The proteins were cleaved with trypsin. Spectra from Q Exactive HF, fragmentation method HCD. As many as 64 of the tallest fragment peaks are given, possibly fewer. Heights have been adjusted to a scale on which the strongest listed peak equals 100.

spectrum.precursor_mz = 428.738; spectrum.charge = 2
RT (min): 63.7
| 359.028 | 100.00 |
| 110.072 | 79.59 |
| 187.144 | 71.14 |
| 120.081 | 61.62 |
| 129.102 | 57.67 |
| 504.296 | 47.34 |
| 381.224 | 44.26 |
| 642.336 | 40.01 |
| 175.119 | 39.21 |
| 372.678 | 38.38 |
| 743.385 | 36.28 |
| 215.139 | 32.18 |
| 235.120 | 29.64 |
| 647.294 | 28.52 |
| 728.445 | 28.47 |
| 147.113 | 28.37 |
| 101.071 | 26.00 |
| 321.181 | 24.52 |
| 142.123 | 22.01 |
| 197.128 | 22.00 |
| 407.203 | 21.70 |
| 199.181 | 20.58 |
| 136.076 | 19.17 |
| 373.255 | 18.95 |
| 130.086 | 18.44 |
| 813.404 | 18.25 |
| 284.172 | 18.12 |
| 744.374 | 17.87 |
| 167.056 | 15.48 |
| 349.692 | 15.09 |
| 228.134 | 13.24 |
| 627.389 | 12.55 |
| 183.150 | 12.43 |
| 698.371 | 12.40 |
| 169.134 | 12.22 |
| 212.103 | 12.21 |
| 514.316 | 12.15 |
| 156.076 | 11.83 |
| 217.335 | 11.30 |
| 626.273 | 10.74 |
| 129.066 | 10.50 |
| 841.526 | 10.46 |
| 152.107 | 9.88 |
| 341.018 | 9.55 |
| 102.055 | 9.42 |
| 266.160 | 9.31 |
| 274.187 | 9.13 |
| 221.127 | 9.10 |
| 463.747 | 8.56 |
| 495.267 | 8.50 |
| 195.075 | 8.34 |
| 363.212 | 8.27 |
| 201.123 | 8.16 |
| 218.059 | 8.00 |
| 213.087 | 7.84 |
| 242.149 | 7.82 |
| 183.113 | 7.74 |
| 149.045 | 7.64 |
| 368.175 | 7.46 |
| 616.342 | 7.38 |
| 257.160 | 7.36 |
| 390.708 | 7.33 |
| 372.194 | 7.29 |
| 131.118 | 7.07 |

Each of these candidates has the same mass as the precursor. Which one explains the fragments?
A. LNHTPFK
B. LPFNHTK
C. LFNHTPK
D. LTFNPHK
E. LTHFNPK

It's D: LTFNPHK. Count the b and y ions that match: 4 for A, 3 for B, 3 for C, 8 for D and 5 for E.

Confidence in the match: firm
Ions assigned:
- 110.072: immonium H
- 120.081: immonium F
- 129.102: y1-H2O
- 130.086: y1-NH3
- 147.113: y1
- 187.144: a2
- 197.128: b2-H2O
- 215.139: b2
- 266.160: y2-H2O
- 284.172: y2
- 363.212: y3-H2O
- 372.194: y6 2+
- 381.224: y3
- 495.267: y4
- 642.336: y5
- 743.385: y6